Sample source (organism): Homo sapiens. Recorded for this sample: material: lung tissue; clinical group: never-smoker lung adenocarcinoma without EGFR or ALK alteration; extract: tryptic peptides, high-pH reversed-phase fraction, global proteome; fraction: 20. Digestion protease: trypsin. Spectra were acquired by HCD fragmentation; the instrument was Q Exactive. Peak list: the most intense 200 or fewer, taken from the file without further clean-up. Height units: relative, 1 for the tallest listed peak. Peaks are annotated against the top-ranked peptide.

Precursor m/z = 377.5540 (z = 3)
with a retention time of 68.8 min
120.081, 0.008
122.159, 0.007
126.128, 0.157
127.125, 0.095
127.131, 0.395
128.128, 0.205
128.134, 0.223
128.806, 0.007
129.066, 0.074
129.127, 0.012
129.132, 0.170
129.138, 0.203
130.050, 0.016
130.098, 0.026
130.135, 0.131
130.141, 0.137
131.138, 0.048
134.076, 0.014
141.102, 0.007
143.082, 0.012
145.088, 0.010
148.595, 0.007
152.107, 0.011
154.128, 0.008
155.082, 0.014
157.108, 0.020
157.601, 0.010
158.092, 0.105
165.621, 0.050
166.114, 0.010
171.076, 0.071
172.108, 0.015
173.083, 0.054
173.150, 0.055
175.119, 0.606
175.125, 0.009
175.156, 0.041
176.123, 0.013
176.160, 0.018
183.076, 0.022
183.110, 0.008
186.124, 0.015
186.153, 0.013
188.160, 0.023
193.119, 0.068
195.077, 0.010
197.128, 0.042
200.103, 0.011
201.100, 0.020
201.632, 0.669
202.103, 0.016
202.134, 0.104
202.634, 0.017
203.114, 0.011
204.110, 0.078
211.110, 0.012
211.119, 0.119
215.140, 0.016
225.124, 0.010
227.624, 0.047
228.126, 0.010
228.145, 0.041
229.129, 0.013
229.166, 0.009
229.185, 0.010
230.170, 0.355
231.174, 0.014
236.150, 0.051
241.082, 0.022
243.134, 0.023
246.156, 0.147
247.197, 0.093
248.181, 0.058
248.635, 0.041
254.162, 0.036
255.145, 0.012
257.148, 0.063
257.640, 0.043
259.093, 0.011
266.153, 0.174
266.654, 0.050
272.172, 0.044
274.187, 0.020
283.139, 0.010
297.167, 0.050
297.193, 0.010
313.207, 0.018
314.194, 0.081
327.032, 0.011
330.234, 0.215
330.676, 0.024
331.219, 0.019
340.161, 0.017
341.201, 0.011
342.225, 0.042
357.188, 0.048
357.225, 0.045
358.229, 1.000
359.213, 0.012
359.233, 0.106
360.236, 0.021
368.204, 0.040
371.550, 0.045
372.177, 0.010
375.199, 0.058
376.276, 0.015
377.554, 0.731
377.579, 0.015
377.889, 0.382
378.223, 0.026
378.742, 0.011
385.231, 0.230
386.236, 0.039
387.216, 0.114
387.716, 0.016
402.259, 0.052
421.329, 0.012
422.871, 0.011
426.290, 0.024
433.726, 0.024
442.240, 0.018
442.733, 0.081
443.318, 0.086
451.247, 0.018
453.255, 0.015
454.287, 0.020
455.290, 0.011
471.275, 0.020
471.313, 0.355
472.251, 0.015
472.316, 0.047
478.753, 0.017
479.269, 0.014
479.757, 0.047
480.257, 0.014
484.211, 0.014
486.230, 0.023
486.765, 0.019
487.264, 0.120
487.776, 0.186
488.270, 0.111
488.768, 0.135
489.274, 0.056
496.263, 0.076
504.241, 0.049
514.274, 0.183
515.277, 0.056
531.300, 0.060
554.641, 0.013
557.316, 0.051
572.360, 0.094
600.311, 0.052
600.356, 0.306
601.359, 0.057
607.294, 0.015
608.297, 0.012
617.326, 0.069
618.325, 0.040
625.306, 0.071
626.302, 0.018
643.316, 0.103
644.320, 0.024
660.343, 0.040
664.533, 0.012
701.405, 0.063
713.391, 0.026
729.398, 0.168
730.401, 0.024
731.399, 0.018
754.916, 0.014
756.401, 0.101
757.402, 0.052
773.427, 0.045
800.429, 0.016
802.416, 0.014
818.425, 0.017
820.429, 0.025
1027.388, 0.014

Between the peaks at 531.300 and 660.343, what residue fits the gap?
The spacing comes out at 129.043. That corresponds to glutamate (E), residue mass 129.043.

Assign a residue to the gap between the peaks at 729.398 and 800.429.
Between the peaks lies a gap of 71.031, matching alanine (A), for which the residue mass is 71.037.

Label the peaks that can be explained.
y1 at 175.119, y2 at 331.219, y2++ at 166.114, y3 at 402.259, y3++ at 201.632, y4 at 531.300, y4++ at 266.153, y5 at 660.343, y5++ at 330.676, y6 at 773.427, y6++ at 387.216, b1 at 358.229, b2 at 471.313, b3 at 600.356, b4 at 729.398, b5 at 800.429, y1-H2O at 157.108, y1-NH3 at 158.092, y2-H2O at 313.207, y2-NH3 at 314.194, y2-NH3++ at 157.601, y3-NH3 at 385.231, y3-NH3++ at 193.119, y4-NH3 at 514.274, y4-H2O++ at 257.148, y4-NH3++ at 257.640, y5-NH3 at 643.316, y6-NH3 at 756.401, b2-NH3 at 454.287, a1 at 330.234, a2 at 443.318, a3 at 572.360, a4 at 701.405, p-H2O+++ at 371.550, p+++ at 377.554, internal LE-CO at 215.140, internal LE-H2O at 225.124, internal AR at 228.145, internal EE-H2O at 241.082, internal LE at 243.134, internal EE at 259.093, internal EAR at 357.188, internal LEE at 372.177, internal EEAR at 486.230, tag ion at 230.170, reporter ion at 126.128, reporter ion at 127.125, reporter ion at 127.131, reporter ion at 128.128, reporter ion at 128.134, reporter ion at 129.127, reporter ion at 129.132, reporter ion at 129.138, reporter ion at 130.135, reporter ion at 130.141, reporter ion at 131.138, y1 13C at 176.123, y3++ 13C at 202.134, y3++ 13C2 at 202.634, tag ion 13C at 231.174, y4++ 13C at 266.654, b1 13C at 359.233, b1 13C2 at 360.236, p+++ 13C at 377.889, p+++ 13C2 at 378.223, y3-NH3 13C at 386.236, y6++ 13C at 387.716, b2-NH3 13C at 455.290, b2 13C at 472.316, y4-NH3 13C at 515.277, b3 13C at 601.359, y5-NH3 13C at 644.320, b4 13C at 730.401, b4 13C2 at 731.399, y6-NH3 13C at 757.402

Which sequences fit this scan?
[TMT6plex]-QLEEARR
Confidence in the match: very high

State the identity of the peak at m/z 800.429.
The signal at m/z 800.429 is annotated b5: the first 5 residues (QLEEA), charge 1+.

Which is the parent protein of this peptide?
Axin-1 (AXIN1, O15169), residues 706 to 712 (other genes whose proteins hold it: 1).

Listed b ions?
b1, b2, b3, b4 and b5.

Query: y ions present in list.
y1, y2, y3, y4, y5 and y6.